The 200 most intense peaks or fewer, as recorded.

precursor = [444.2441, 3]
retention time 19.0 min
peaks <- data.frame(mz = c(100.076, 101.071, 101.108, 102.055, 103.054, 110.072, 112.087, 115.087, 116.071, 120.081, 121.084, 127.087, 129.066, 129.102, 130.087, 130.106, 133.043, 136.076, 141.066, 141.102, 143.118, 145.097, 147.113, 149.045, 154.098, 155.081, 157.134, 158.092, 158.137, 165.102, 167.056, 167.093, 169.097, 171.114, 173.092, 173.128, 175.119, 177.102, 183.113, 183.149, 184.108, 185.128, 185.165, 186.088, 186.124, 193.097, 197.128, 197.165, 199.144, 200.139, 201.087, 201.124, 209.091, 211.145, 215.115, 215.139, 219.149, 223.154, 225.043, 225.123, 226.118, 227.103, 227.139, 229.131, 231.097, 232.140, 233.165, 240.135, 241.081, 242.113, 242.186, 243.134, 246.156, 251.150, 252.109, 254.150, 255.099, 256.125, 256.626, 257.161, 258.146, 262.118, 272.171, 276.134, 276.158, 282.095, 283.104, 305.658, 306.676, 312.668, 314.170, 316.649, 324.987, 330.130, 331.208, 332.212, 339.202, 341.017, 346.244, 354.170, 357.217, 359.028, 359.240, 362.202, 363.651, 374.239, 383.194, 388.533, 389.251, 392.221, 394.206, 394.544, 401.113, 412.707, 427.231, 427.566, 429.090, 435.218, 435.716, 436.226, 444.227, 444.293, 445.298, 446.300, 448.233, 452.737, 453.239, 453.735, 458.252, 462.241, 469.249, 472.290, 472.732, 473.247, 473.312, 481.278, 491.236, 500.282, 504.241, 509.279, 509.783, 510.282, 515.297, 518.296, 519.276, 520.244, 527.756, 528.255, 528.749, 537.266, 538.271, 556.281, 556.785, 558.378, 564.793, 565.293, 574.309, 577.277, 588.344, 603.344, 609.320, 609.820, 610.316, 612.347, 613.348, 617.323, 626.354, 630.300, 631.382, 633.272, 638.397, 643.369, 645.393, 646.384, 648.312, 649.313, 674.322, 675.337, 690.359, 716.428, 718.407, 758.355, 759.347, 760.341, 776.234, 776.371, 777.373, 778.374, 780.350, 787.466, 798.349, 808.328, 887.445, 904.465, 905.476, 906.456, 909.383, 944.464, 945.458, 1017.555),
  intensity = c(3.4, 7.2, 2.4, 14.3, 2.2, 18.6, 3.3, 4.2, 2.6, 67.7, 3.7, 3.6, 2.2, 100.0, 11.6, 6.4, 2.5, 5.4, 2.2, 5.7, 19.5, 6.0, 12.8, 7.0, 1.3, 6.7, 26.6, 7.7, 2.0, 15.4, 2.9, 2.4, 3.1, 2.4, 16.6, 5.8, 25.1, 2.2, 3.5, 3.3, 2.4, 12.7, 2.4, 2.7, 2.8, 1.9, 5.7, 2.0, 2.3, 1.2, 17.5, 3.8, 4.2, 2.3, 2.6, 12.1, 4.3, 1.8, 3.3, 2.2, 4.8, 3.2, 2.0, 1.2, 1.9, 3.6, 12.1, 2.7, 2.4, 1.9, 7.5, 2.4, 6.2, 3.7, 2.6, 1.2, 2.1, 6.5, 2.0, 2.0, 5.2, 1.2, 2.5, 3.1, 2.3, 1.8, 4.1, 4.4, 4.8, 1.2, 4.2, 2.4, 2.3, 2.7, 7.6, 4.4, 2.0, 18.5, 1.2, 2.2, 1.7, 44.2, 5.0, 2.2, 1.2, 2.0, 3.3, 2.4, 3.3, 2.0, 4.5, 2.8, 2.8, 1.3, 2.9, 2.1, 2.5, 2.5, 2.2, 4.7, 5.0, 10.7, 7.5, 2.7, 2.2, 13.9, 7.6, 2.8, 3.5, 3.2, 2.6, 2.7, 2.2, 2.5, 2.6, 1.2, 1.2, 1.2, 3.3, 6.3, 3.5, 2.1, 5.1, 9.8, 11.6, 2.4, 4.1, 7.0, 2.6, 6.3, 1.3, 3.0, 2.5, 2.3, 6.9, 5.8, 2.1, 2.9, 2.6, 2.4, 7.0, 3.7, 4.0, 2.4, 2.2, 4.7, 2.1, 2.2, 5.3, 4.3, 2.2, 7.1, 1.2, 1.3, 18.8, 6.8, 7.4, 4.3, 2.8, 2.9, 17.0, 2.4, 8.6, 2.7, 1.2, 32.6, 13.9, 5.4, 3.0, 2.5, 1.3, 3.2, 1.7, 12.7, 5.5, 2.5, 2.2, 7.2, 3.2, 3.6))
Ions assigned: y1 +R at 175.119, y2 +A at 246.156, y3 +L at 359.240, y4 +C(cam) at 519.276, y5 +E at 648.312, y6 +Q at 776.371, y7 +K at 904.465, y7²⁺ at 452.737, y8 +L at 1017.555, y8²⁺ at 509.279, y10²⁺ +AE at 609.320, b2 +LA at 185.128, b3 +E at 314.170, y1-NH3 at 158.092, y2-NH3 at 229.131, y5-H2O at 630.300, y6-H2O at 758.355, y6-NH3 at 759.347, y7-NH3 at 887.445, y9-H2O²⁺ at 564.793, a2 at 157.134, immonium Q at 101.071, immonium K at 101.108, immonium E at 102.055, immonium R-NH3 at 112.087, immonium C(cam) at 133.043, a2 13C at 158.137, y7²⁺ 13C at 453.239, y8²⁺ 13C at 509.783, y8²⁺ 13C2 at 510.282, y9-H2O²⁺ 13C at 565.293, y10²⁺ 13C at 609.820, y10²⁺ 13C2 at 610.316, y5 13C at 649.313, y6 13C at 777.373, y6 13C2 at 778.374, y7 13C at 905.476
Proposed peptides:
* LAELKQEC(cam)LAR (0.99)
Error: +2.3 ppm
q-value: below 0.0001
Protein match: SAP domain-containing ribonucleoprotein (SARNP, P82979)
Location: 13-23
Observed mass: 1329.710 Da

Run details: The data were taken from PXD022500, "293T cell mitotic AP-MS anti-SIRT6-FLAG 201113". The analysed material came from Homo sapiens. The study asks how SIRT6 and the anaphase-promoting complex (APC/C) regulate each other during mitosis. HEK293T cells stably expressing FLAG-tagged SIRT6 or an empty vector were arrested in mitosis with paclitaxel, and anti-FLAG immunoprecipitates were analysed by affinity purification mass spectrometry to find SIRT6 interaction partners. The sample: strain: HEK293T; material: cells; treatment: paclitaxel (mitotic arrest); time: mitosis; medium: DMEM with 10% fetal bovine serum; extract: anti-FLAG immunoprecipitation, in-gel digest. Enzyme: trypsin. Fragmentation: HCD; instrument: Q Exactive HF.